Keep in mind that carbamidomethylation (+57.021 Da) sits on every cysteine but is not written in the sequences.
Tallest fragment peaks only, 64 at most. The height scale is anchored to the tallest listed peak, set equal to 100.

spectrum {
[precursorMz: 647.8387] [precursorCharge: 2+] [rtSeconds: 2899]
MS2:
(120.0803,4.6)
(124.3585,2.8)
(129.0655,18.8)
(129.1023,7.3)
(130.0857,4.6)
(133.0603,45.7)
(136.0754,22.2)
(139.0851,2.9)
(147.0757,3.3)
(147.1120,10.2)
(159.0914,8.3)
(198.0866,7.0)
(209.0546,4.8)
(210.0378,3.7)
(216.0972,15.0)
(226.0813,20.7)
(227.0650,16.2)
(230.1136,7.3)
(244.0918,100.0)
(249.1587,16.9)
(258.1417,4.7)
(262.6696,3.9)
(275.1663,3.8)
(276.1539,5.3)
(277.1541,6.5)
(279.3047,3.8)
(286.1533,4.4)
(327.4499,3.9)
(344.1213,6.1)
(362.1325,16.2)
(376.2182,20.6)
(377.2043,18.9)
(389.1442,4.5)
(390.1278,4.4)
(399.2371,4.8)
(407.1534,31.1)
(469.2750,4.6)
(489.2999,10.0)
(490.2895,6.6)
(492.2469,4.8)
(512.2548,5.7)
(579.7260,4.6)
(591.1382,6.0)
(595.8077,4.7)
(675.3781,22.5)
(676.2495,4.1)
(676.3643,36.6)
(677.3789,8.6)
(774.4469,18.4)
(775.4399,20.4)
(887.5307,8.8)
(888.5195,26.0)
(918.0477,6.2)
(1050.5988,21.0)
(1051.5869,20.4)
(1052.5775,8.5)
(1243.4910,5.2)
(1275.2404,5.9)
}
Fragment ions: 147.1120 is y1 +K | 275.1663 is y2 +Q | 376.2182 is y3 +T | 489.2999 is y4 +L | 675.3781 is y5 +W | 774.4469 is y6 +V | 887.5307 is y7 +L | 1050.5988 is y8 +Y | 244.0918 is b2 +DQ | 407.1534 is b3 +Y | 129.1023 is y1-H2O | 130.0857 is y1-NH3 | 258.1417 is y2-NH3 | 226.0813 is b2-H2O | 227.0650 is b2-NH3 | 389.1442 is b3-H2O | 390.1278 is b3-NH3 | 216.0972 is a2 | 230.1136 is TQ internal | 249.1587 is YL-CO internal | 277.1541 is YL internal | 286.1533 is VW internal | 399.2371 is LVW internal | 136.0754 is Imm-Y | 159.0914 is Imm-W
Assignment: DQYLVWLTQK as its M+1 isotope (fair, 70%); or DQYLVWLTQ(deam)K (speculative, 20%)
From protein: Phosphatidylinositol 3-kinase regulatory subunit beta (PIK3R2, O00459) | Taxon: Homo sapiens | Measured neutral mass: 1293.663 Da (M+1 peak)

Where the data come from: Biological source: Homo sapiens. The digest was prepared with trypsin. Note that fragmentation was by HCD.